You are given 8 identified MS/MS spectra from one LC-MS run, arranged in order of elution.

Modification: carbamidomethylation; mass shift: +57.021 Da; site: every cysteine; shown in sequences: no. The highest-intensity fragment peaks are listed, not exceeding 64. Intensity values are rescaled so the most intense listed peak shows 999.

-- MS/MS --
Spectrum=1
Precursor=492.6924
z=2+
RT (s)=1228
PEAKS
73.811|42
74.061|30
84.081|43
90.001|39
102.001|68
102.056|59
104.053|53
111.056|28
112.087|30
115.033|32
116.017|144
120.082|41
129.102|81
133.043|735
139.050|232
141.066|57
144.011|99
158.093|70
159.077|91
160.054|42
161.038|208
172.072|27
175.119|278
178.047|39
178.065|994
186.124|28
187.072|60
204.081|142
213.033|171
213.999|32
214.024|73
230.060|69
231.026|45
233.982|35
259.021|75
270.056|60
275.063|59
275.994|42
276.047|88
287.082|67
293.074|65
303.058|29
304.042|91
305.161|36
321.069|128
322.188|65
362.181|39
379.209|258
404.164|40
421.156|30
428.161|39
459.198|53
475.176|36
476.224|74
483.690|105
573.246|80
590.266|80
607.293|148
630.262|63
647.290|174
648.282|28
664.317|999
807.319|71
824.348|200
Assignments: imm R-NH3 = 112.09 | imm F = 120.08 | a(1) = 133.04 | y(1)-NH3 = 158.09 | GN internal = 172.07 | y(1) = 175.12 | a(2) = 293.07 | b(2)-H2O = 303.06 | y(2)-NH3 = 305.16 | b(2) = 321.07 | y(2) = 322.19 | y(3)-NH3 = 362.18 | y(3) = 379.21 | y(7)-NH3²⁺ = 404.16 | y(4)-NH3 = 476.22 | parent-H2O²⁺ = 483.69 | y(5)-NH3 = 590.27 | y(5) = 607.29 | y(6)-NH3 = 647.29 | y(6) = 664.32 | y(7)-NH3 = 807.32 | y(7) = 824.35
Best match: CCGNNGFR (prob. 0.99)

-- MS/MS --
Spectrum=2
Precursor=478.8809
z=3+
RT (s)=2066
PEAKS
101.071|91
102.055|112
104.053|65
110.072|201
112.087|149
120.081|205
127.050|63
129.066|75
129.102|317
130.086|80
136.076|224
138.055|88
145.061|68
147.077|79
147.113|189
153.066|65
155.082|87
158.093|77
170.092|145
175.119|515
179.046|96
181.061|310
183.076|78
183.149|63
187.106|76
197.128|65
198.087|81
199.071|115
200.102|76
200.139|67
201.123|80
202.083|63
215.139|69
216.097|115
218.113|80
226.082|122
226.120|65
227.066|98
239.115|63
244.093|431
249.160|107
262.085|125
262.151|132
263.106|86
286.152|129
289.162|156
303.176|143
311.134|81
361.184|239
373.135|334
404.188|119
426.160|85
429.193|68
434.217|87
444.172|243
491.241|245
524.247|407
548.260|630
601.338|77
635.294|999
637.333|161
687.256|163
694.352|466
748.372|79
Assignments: imm Q = 101.07 | imm E = 102.06 | imm M = 104.05 | imm R-NH3 = 112.09 | SG-H2O internal = 127.05 | SG internal = 145.06 | y(1)-NH3 = 158.09 | y(1) = 175.12 | AQ internal = 200.10 | LS internal = 201.12 | SGG internal = 202.08 | a(2) = 216.10 | b(2)-H2O = 226.08 | b(2)-NH3 = 227.07 | b(2) = 244.09 | y(2)-NH3 = 286.15 | y(2) = 303.18 | b(3) = 373.14 | b(4)-H2O = 426.16 | y(3) = 434.22 | b(4) = 444.17 | y(4) = 491.24 | y(5) = 548.26 | y(6) = 635.29 | b(6) = 687.26 | y(7) = 748.37
Best match: NEEAQDLSGGMQR (prob. 0.99)

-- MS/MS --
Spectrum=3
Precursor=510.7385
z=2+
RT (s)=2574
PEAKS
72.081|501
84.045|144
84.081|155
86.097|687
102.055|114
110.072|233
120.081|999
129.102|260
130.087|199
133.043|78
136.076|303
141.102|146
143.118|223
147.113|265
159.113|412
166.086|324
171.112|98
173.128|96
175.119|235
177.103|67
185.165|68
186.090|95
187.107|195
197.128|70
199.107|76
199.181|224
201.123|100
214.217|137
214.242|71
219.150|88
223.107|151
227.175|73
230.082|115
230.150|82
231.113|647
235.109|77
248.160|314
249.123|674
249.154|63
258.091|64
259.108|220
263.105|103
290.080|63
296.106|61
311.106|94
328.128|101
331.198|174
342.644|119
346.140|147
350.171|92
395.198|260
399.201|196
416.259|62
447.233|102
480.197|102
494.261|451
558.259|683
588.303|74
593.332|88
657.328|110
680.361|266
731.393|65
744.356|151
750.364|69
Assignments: imm V = 72.08 | imm E-H2O = 84.05 | imm K-NH3 = 84.08 | a(1) = 102.06 | imm F = 120.08 | y(1)-H2O = 129.10 | y(1)-NH3 = 130.09 | imm Y = 136.08 | y(1) = 147.11 | y(2)-H2O = 230.15 | y(2) = 248.16 | a(2) = 249.12 | b(2)-H2O = 259.11 | y(3)-CH4SO = 331.20 | b(3)-H2O = 346.14 | SVY internal = 350.17 | y(3) = 395.20 | y(4)-CH4SO = 494.26 | y(4) = 558.26 | y(5)-CH4SO = 593.33 | y(5) = 657.33 | y(6)-CH4SO = 680.36 | y(6) = 744.36
Best match: EFSVYM[Oxidation]TK (prob. 0.99)

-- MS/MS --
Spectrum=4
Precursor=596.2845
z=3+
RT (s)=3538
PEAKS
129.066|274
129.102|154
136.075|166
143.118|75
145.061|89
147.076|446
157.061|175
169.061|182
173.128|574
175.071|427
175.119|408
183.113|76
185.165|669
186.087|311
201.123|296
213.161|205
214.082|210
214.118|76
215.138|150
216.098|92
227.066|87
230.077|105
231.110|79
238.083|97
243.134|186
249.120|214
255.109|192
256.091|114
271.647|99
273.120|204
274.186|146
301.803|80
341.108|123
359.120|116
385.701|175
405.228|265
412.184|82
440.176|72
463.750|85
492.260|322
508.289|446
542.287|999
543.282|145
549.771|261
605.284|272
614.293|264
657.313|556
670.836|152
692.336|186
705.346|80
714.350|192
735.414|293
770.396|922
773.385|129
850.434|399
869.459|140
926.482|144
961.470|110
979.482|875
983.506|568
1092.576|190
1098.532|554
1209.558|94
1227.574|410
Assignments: SG internal = 145.06 | a(2) = 147.08 | b(2)-H2O = 157.06 | SL-CO internal = 173.13 | b(2) = 175.07 | y(1) = 175.12 | SL-H2O internal = 183.11 | VL-CO internal = 185.17 | GQ internal = 186.09 | SL internal = 201.12 | VL internal = 213.16 | b(3)-H2O = 214.08 | GGV internal = 214.12 | LE-CO internal = 215.14 | QS internal = 216.10 | DGG internal = 230.08 | LE internal = 243.13 | SGQ-H2O internal = 255.11 | y(4)²⁺ = 271.65 | SGQ internal = 273.12 | y(2) = 274.19 | EDGG internal = 359.12 | y(6)²⁺ = 385.70 | y(3) = 405.23 | y(8)²⁺ = 463.75 | y(9)²⁺ = 492.26 | y(4) = 542.29 | y(10)²⁺ = 549.77 | y(11)-H2O²⁺ = 605.28 | y(11)²⁺ = 614.29 | y(5) = 657.31 | y(12)²⁺ = 670.84 | y(13)-H2O²⁺ = 705.35 | y(13)²⁺ = 714.35 | y(6) = 770.40 | y(7) = 869.46 | y(8) = 926.48 | y(9) = 983.51 | y(10) = 1098.53 | y(11)-H2O = 1209.56 | y(11) = 1227.57
Best match: SSGQSLEDGGVLDHMVR (prob. 0.99)

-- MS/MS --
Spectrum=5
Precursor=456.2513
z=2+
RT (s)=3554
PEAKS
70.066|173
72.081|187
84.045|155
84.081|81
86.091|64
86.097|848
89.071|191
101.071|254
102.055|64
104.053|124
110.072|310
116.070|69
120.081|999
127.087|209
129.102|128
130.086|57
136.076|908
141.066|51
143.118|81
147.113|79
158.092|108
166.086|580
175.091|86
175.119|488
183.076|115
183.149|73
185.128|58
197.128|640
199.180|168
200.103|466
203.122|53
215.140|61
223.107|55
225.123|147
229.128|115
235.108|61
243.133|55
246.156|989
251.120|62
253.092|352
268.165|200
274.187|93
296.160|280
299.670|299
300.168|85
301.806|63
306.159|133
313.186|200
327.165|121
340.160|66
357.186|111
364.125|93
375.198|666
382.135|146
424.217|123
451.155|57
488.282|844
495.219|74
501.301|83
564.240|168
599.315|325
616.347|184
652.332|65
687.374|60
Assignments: a(1) = 84.05 | imm L/I = 86.10 | imm Q = 101.07 | imm E = 102.06 | y(1)-NH3 = 158.09 | y(1) = 175.12 | LA internal = 185.13 | a(2) = 197.13 | AQ internal = 200.10 | LE-CO internal = 215.14 | b(2) = 225.12 | y(2)-NH3 = 229.13 | LE internal = 243.13 | y(2) = 246.16 | a(3) = 268.17 | b(3) = 296.16 | y(5)-H2O²⁺ = 299.67 | LAQ internal = 313.19 | y(3)-H2O = 357.19 | y(3) = 375.20 | b(4) = 424.22 | y(4) = 488.28 | y(5)-NH3 = 599.32 | y(5) = 616.35 | y(6) = 687.37
Best match: [Gln->pyro-Glu]-QLAQLEAR (prob. 0.99)

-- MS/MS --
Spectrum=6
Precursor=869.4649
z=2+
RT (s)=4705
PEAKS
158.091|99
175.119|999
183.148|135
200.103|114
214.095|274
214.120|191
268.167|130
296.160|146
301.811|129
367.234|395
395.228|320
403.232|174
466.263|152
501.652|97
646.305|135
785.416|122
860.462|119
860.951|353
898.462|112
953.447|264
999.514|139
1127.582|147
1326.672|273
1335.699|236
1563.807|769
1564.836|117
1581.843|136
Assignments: y(1)-NH3 = 158.09 | y(1) = 175.12 | AQ internal = 200.10 | a(3) = 268.17 | b(3) = 296.16 | a(4) = 367.23 | b(4) = 395.23 | y(3) = 403.23 | b(5) = 466.26 | parent-H2O²⁺ = 860.46 | parent-NH3²⁺ = 860.95 | y(8)-NH3 = 999.51 | y(9)-NH3 = 1127.58 | y(11)-NH3 = 1326.67 | b(12) = 1335.70 | b(14) = 1563.81
Best match: [Gln->pyro-Glu]-QLAVAQQTLRNELDR (prob. 0.90)

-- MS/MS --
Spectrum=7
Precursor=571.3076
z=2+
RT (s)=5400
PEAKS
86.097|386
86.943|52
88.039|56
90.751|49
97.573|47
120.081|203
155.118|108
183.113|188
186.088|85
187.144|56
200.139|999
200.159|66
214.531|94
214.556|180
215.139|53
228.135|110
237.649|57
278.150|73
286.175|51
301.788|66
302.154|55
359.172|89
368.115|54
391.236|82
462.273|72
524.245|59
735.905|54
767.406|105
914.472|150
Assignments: imm L/I = 86.10 | imm F = 120.08 | a(2) = 200.14 | b(2) = 228.14 | y(2) = 278.15 | TAL internal = 286.18 | y(3) = 391.24 | y(4) = 462.27 | y(7) = 767.41 | y(8) = 914.47
Best match: NIFGFTALMK (prob. 0.99)

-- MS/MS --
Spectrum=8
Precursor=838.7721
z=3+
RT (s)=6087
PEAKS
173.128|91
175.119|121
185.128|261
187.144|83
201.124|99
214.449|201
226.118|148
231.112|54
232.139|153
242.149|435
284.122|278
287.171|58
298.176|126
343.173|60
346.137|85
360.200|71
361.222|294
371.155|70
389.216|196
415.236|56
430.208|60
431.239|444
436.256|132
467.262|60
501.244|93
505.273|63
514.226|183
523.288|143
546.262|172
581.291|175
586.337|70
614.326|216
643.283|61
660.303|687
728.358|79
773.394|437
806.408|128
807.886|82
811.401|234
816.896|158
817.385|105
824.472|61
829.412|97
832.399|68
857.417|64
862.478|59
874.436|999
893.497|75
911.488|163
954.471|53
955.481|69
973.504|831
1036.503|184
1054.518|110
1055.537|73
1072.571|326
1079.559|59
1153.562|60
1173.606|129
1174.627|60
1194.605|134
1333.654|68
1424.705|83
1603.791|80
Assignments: LS-CO internal = 173.13 | y(1) = 175.12 | b(2) = 185.13 | LS internal = 201.12 | PGA internal = 226.12 | y(2) = 232.14 | b(3) = 242.15 | PAD internal = 284.12 | PLS internal = 298.18 | y(3)-NH3 = 343.17 | y(3) = 360.20 | a(4) = 361.22 | SPAD internal = 371.16 | b(4) = 389.22 | y(4) = 431.24 | PGAPL internal = 436.26 | PGAPLS internal = 523.29 | y(5) = 546.26 | PLSPAD internal = 581.29 | b(7) = 614.33 | y(6)-NH3 = 643.28 | y(6) = 660.30 | y(7) = 773.39 | b(9) = 824.47 | y(8)-NH3 = 857.42 | y(8) = 874.44 | b(10)-H2O = 893.50 | b(10) = 911.49 | y(9)-H2O = 955.48 | y(9) = 973.50 | y(10)-NH3 = 1055.54 | y(10) = 1072.57 | y(11) = 1173.61 | b(13) = 1194.61 | b(15)-H2O = 1424.71 | y(15) = 1603.79
Best match: AIGFPGAPLSPADFTVVTLNDAQGR (prob. 0.99)

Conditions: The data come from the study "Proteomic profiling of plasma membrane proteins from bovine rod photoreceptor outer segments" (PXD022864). The study's record names Bos taurus and Mus musculus. Conditions of this sample: material: retina serial section; section number: 2. Proteolysis was carried out with trypsin. MS/MS on Q Exactive HF, fragmentation by HCD.